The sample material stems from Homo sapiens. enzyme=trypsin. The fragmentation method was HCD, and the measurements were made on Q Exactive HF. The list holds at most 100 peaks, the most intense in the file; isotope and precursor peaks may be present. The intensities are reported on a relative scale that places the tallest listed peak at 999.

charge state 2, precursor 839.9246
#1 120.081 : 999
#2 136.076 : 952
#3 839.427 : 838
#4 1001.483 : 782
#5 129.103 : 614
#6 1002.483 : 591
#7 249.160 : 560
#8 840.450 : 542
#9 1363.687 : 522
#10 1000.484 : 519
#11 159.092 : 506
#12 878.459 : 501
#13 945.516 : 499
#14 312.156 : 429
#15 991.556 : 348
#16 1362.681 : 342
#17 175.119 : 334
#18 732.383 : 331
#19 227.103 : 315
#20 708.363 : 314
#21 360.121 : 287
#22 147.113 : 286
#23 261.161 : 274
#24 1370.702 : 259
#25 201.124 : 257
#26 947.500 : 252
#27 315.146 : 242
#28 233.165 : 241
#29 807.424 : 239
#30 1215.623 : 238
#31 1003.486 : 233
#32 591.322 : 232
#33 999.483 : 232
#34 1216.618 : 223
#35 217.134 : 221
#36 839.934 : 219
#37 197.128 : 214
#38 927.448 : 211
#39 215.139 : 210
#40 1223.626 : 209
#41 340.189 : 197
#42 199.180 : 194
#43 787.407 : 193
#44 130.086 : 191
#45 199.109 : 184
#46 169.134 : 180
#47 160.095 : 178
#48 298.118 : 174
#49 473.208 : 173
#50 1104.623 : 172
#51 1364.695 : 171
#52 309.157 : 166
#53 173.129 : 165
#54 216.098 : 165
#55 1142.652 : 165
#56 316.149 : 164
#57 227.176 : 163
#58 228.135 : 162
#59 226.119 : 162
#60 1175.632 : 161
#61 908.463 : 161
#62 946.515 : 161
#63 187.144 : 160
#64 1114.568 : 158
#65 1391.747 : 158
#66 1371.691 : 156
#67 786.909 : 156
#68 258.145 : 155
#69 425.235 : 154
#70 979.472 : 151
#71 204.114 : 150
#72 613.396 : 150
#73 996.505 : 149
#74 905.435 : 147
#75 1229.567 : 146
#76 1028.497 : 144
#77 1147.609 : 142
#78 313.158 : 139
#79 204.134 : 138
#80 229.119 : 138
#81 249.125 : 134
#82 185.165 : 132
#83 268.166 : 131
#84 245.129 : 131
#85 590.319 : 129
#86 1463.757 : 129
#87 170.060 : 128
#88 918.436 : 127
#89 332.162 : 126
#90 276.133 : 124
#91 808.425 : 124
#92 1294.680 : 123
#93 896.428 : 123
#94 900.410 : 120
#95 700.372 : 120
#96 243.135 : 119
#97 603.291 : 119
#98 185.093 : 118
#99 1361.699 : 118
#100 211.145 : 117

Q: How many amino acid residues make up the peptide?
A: Its length is 15 residues.

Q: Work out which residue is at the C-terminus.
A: K, that is, lysine.

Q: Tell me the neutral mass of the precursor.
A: 1677.835 Da, i.e. (m/z − 1.00728) × 2.

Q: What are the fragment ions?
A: 147.113 y1, 708.363 y6, 807.424 y7, 878.459 y8, 991.556 y9, 1104.623 y10, 1463.757 y13, 732.383 y13++, 216.098 b2, 129.103 y1-H2O, 130.086 y1-NH3, 808.425 b8-CH4SO, 1229.567 b11-H2O, 120.081 imm(F)

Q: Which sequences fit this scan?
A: TNPDM[+15.9949]LLAVFEDAVK (99%)